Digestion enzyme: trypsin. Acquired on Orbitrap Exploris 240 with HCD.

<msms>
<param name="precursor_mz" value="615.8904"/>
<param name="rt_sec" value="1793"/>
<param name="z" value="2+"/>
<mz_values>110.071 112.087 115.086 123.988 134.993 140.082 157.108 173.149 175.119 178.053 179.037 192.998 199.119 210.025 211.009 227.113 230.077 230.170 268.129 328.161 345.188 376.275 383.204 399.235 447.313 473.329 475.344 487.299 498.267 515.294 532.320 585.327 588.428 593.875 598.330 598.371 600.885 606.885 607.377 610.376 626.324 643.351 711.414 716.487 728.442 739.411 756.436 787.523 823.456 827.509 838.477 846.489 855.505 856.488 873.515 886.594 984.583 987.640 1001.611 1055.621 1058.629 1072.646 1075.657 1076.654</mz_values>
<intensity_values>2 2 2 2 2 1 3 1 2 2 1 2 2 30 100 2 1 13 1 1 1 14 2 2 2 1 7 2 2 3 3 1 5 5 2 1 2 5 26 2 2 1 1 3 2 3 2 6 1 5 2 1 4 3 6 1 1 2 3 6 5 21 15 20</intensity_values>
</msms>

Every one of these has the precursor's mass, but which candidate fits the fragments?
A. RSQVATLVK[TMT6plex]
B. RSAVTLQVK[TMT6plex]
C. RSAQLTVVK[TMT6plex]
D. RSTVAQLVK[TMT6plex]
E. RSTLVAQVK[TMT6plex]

It is D, RSTVAQLVK[TMT6plex].

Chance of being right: 99%
Fragment assignments:
y1 +K[TMT6plex] 376.275
y2 +V 475.344
y3 +L 588.428
y4 +Q 716.487
y5 +A 787.523
y6 +V 886.594
y7 +T 987.640
b3 +RST 345.188
b5 +VA 515.294
b6 +Q 643.351
b7 +L 756.436
b8 +V 855.505
b2-NH3 227.113
b3-NH3 328.161
b5-NH3 498.267
b6-NH3 626.324
b7-NH3 739.411
b8-NH3 838.477
a5 487.299
a7 728.442
a8 827.509
precursor-H2O++ 606.885
precursor-NH3++ 607.377
Imm-R-NH3 112.087
whole tag 230.170